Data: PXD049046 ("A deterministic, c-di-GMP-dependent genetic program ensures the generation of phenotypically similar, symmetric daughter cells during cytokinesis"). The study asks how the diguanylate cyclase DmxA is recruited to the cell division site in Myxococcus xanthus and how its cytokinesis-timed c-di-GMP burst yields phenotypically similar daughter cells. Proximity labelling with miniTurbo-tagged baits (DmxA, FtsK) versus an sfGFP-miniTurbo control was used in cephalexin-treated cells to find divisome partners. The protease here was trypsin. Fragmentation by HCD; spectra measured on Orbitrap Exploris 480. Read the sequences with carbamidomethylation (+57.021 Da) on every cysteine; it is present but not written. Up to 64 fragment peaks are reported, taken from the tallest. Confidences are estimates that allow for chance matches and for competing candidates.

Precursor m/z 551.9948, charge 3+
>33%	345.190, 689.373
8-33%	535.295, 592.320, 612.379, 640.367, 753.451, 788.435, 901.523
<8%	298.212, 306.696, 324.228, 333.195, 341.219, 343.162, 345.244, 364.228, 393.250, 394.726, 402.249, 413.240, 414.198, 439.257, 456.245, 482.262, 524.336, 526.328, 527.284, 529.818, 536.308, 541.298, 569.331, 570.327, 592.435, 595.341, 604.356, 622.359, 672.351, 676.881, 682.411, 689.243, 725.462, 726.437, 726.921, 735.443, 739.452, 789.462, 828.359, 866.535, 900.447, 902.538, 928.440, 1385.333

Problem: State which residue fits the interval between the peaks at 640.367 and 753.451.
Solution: Observed 113.084, residue mass 113.084, matched to leucine or isoleucine (L/I).

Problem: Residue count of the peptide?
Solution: The peptide is 17 residues long.

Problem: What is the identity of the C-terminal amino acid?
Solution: Residue: arginine (R).

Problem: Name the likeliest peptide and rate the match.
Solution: LLAGVDAILVPGGFGVR
Confidence: 0.99

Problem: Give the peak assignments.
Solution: b3 298.21, internal LAGV 341.22, internal AGVD 343.16, y7++ 345.19, y8++ 394.73, internal DAIL 413.24, y5 535.30, b6 569.33, y6 592.32, b7-H2O 622.36, b7 640.37, y7-NH3 672.35, y7 689.37, b8-H2O 735.44, b8 753.45, y8 788.44, b9 866.54, y9 901.52